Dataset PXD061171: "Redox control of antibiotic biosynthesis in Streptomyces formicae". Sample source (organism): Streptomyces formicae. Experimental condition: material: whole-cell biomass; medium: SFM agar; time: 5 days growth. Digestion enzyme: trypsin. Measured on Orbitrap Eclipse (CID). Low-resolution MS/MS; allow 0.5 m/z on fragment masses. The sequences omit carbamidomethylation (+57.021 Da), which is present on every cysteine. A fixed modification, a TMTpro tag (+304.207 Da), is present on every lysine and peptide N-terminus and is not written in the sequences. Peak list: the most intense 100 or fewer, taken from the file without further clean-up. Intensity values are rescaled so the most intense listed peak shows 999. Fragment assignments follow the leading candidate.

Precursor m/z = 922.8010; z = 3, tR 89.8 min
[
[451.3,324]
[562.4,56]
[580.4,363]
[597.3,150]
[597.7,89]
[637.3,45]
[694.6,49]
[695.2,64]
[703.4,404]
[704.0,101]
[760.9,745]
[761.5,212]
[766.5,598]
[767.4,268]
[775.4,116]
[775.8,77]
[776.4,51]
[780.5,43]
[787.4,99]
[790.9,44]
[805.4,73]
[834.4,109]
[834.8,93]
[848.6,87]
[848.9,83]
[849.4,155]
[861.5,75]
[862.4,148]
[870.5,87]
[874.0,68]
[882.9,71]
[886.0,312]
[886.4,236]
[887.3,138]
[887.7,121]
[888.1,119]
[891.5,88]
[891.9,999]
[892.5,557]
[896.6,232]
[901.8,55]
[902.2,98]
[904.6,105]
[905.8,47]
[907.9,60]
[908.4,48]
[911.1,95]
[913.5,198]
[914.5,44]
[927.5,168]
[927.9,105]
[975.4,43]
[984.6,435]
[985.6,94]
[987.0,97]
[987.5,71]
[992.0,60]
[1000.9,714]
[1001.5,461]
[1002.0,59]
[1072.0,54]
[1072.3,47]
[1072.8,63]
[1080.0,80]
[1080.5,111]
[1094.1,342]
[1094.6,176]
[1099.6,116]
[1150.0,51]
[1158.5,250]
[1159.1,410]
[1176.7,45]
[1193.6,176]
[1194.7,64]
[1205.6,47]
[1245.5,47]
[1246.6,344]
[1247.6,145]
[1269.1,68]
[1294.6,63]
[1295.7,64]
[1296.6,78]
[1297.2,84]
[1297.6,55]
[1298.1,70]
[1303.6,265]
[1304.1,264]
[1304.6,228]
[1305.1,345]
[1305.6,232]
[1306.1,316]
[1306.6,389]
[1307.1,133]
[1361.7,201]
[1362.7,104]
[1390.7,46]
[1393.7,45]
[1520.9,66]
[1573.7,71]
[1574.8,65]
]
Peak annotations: y1 at 451.3, y2 at 580.4, y3 at 766.5, y4 at 913.5, y5 at 984.6, y6 at 1099.6, y7 at 1246.6, y8 at 1361.7, y10 at 1573.7, y10^2 at 787.4, y15^2 at 1072.0, b7 at 1193.6, b7^2 at 597.3, b10 at 1520.9, b10^2 at 760.9, b11^2 at 834.4, b12^2 at 891.9, b13^2 at 927.5, b14^2 at 1000.9, b15^2 at 1094.1, b16^2 at 1158.5, y2-H2O at 562.4, y4-NH3 at 896.6, b7-NH3 at 1176.7, b14-H2O^2 at 992.0, b9^2 or b3-H2O at 703.4, y3 isotope at 767.4, y4 isotope at 914.5, y5 isotope at 985.6, b7 isotope at 1194.7, y7 isotope at 1247.6, y8 isotope at 1362.7, y10 isotope at 1574.8
Possible identities:
1. YRPELTEPDDFDAFWEK: 99%
Formula: C116[13C]14H186N24[15N]4O38
Theoretical neutral mass: 2765.3834 Da
Mass error: -0.8 ppm
Intensity explained: 49%
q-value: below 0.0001
Protein's organism: Streptomyces formicae
Precursor neutral mass: 2765.381 Da